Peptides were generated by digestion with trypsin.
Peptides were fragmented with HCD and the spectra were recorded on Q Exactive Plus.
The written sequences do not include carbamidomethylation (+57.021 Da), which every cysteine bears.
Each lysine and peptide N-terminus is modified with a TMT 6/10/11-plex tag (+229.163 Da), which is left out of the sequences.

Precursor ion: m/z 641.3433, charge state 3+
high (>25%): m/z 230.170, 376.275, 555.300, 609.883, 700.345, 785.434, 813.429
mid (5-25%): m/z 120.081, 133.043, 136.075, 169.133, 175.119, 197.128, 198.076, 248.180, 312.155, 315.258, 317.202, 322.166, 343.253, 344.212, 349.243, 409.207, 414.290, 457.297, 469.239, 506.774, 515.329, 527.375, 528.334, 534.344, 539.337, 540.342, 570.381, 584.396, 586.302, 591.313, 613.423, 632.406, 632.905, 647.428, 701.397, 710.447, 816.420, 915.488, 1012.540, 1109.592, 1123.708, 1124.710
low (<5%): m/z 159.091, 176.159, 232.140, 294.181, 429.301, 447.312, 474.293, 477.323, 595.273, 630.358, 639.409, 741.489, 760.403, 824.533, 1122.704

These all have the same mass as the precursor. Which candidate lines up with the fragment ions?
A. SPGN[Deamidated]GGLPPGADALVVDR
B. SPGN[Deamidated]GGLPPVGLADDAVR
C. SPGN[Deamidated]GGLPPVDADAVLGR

Best fit: C
Matched b and y ions stand at 10 for A, 11 for B and 15 for C.

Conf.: probable, 95%
Peaks accounted for:
175.12	y1
232.14	y2
515.33	y5
630.36	y6
701.40	y7
816.42	y8
915.49	y9
1012.54	y10
506.77	y10^2+
1109.59	y11
555.30	y11^2+
317.20	b1
586.30	b4
700.35	b6
813.43	b7
785.43	a7
169.13	int(PV-CO)
197.13	int(PV)
294.18	int(PPV)
312.16	int(PVD)
409.21	int(PPVD)
595.27	int(PPVDAD)
230.17	tag ion